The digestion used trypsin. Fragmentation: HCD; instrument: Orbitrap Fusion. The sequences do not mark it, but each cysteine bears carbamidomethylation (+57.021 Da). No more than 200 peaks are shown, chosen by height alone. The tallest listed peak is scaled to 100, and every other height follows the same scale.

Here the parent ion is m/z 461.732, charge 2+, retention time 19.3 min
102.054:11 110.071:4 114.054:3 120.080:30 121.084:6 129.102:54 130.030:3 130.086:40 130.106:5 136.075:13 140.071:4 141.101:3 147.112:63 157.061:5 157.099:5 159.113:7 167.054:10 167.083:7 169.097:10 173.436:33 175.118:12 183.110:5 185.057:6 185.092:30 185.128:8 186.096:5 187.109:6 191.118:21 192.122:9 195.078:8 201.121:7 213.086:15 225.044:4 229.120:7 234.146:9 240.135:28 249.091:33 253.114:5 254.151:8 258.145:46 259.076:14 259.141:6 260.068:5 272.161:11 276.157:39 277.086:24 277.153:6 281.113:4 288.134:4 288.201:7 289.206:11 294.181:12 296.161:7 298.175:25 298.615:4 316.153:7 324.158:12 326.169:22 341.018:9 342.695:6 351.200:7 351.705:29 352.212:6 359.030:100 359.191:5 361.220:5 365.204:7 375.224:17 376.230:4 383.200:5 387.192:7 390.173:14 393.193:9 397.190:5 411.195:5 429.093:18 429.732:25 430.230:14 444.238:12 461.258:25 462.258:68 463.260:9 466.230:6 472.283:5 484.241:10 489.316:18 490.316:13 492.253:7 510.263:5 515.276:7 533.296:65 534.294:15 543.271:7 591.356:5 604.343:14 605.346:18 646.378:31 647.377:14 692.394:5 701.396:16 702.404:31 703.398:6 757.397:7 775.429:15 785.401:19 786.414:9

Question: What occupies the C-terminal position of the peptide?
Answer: Lysine, symbol K.

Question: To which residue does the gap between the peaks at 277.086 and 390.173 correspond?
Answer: The difference is 113.087, which corresponds to leucine or isoleucine (L/I), residue mass 113.084.

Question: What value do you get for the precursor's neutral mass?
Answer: 921.449 Da. Working: subtract the proton mass 1.00728 from the m/z, then multiply by 2.

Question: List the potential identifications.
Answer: M(+15.99)EIASVEK - 0.99

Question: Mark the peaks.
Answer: 147.11 (y(1)), 276.16 (y(2)), 375.22 (y(3)), 533.30 (y(5)), 646.38 (y(6)), 775.43 (y(7)), 277.09 (b(2)), 390.17 (b(3)), 129.10 (y(1)-H2O), 130.09 (y(1)-NH3), 258.15 (y(2)-H2O), 515.28 (y(5)-H2O), 213.09 (b(2)-CH4SO), 259.08 (b(2)-H2O), 484.24 (b(5)-CH4SO), 249.09 (a(2)), 429.73 (precursor-CH4SO++), 254.15 (internal IAS-H2O), 272.16 (internal IAS), 316.15 (internal SVE), 387.19 (internal ASVE), 102.05 (imm(E)), 130.11 (y(1)-H2O isotope), 376.23 (y(3) isotope), 430.23 (precursor-CH4SO++ isotope), 647.38 (y(6) isotope)